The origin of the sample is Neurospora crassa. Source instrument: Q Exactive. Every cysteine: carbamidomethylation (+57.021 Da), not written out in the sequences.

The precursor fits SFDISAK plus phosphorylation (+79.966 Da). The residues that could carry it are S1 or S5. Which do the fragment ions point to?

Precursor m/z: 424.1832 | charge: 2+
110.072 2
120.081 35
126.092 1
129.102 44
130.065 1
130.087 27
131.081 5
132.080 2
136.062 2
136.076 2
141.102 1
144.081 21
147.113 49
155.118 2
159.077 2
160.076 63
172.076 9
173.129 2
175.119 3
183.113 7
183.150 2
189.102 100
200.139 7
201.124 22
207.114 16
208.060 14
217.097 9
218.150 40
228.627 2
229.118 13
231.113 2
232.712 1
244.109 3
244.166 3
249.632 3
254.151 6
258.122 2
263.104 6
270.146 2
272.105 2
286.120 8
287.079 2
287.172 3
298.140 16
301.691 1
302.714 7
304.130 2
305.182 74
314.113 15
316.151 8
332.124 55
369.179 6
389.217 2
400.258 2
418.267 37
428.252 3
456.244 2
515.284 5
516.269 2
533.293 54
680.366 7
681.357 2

The modification lies on S1, hence S[Phospho]FDISAK. The site that agrees with y3 at 305.182, y4 at 418.267 and y5 at 533.293 is S1 and not S5.

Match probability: 0.99
Identified fragments:
- 305.18: y3
- 332.12: b3-H3PO4
- 533.29: y5
- 147.11: y1
- 129.10: y1-H2O
- 218.15: y2
- 418.27: y4
- 120.08: immonium F
- 130.09: y1-NH3
- 201.12: y2-NH3
- 298.14: DIS-H2O internal
- 229.12: DI internal
- 217.10: b2-H3PO4
- 316.15: DIS internal
- 680.37: y6
- 200.14: y2-H2O
- 263.10: FD internal
- 515.28: y5-H2O
- 131.08: SA-CO internal
- 287.17: y3-H2O
- 516.27: y5-NH3
- 159.08: SA internal
- 400.26: y4-H2O
- 681.36: y6 M+1
- 287.08: a2